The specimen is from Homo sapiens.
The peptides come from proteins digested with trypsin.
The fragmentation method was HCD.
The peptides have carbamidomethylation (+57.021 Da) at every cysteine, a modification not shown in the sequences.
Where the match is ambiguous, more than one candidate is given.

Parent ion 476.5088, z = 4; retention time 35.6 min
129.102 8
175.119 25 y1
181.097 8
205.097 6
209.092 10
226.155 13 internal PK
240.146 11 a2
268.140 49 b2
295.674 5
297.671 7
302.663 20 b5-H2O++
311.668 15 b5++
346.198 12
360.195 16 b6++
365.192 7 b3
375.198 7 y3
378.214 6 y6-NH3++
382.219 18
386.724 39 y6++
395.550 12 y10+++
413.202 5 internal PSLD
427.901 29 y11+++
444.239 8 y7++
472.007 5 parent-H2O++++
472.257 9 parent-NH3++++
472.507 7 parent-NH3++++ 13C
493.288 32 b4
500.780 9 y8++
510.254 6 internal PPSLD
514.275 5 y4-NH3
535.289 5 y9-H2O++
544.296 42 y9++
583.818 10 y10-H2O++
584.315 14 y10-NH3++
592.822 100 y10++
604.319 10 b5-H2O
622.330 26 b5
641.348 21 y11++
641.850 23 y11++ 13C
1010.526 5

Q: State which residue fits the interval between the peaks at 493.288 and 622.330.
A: Gap: 129.042 | Match: glutamate (E) | Residue mass: 129.043

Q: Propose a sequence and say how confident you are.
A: (-17.03)-QRPKEPPSLDQLRAER 99%

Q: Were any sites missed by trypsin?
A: Yes, 2; the enzyme did not cut after K4 and R13.